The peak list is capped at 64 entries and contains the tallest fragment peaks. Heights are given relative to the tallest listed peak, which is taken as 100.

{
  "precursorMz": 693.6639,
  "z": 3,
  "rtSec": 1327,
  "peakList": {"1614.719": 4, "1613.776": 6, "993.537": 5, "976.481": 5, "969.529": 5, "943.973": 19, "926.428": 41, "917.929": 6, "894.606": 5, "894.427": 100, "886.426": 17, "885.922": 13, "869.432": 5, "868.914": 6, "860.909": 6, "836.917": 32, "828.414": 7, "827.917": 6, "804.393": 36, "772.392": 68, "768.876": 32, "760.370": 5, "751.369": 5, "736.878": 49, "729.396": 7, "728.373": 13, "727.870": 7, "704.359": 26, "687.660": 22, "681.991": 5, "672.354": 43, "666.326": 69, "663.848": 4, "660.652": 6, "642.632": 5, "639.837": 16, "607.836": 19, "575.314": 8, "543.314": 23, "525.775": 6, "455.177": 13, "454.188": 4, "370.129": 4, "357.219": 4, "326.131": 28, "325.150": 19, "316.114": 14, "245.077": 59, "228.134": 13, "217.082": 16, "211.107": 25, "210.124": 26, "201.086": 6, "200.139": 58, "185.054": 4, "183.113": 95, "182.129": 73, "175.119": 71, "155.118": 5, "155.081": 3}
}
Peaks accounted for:
* 894.43 = y15-CH4SO 2+
* 175.12 = y1
* 772.39 = y13-CH4SO 2+
* 200.14 = a2
* 736.88 = y12-CH4SO 2+
* 672.35 = y11-CH4SO 2+
* 926.43 = y15 2+
* 804.39 = y13 2+
* 768.88 = y12 2+
* 836.92 = y14-CH4SO 2+
* 326.13 = b3-NH3
* 210.12 = b2-H2O
* 704.36 = y11 2+
* 211.11 = b2-NH3
* 543.31 = y9-CH4SO 2+
* 687.66 = precursor-H2O 3+
* 607.84 = y10-CH4SO 2+
* 325.15 = b3-H2O
* 639.84 = y10 2+
* 316.11 = internal-DEA
* 228.13 = b2
* 455.18 = b4-NH3
* 575.31 = y9 2+
* 729.40 = y6-CH4SO
* 868.91 = y14 2+
* 525.78 = y8 2+
Peptide call: QVDEAEEEVTRM[Oxidation]NTQKR, confident, 99%
Mods: oxidation on M12
Calculated monoisotopic mass: 2077.9698 Da
Precursor mass error: +0.0 ppm
Share of listed intensity explained: 61%
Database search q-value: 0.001

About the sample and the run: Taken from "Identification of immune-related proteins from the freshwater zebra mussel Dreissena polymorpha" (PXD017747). Sample origin: Dreissena polymorpha. Peptides were produced with trypsin as the protease. What were the spectra measured on? Q Exactive HF.